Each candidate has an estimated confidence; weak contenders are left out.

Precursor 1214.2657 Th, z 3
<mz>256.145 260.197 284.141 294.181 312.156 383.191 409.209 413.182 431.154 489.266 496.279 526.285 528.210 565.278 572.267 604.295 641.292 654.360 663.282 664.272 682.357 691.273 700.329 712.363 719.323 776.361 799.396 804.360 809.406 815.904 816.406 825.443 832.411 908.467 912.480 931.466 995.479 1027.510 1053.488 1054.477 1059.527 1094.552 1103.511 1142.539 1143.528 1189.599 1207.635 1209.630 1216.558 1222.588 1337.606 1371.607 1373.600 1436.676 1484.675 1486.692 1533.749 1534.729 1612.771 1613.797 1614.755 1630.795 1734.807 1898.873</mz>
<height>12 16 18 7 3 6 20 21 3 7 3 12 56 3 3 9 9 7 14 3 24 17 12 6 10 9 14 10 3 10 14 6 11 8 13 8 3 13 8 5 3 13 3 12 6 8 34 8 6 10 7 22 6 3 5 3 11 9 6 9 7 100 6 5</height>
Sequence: WIGPEVPSEVLPWEDYIPPVDYQVIDDNDIK 0.99
Elemental formula: C170H246N36O53
Precursor error: +2.5 ppm
Intensity explained: 71%
Backbone bonds with an ion: 17 of 30
From protein: Catalase-peroxidase (katG, A0A8S8ZXI8)
Precursor neutral mass: 3639.775 Da
Order taken from the database: W1-V6, P7-E9, P12-D15, Y16-I17, N28-D29, I30-K31
What each peak is: y2 at 260.20 | y4 at 489.27 | y5 at 604.30 | y6 at 719.32 | y7 at 832.41 | y8 at 931.47 | y9 at 1059.53 | y10 at 1222.59 | y11 at 1337.61 | y12 at 1436.68 | y13 at 1533.75 | y14 at 1630.80 | y14 2+ at 815.90 | b6 at 682.36 | b9 at 995.48 | b10 at 1094.55 | b11 at 1207.64 | b15 at 1734.81 | y14-H2O at 1612.77 | y14-NH3 at 1613.80 | b5-H2O at 565.28 | a6 at 654.36 | internal PW-CO at 256.15 | internal PW at 284.14 | internal PPV at 294.18 | internal PVD at 312.16 | internal GPEV at 383.19 | internal PPVD at 409.21 | internal PWE at 413.18 | internal WED at 431.15 | internal PSEVL at 526.29 | internal PWED at 528.21 | internal PPVDY at 572.27 | internal PWEDY at 691.27 | internal PPVDYQ at 700.33 | internal PWEDYI at 804.36 | y14 2+ 13C at 816.41

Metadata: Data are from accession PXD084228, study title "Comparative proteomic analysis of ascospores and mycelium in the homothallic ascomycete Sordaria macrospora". organism=Sordaria macrospora. Sample details: genotype: wild type; medium: SWG medium. Protease for the digest: trypsin. Instrument: Q Exactive HF (fragmentation by HCD).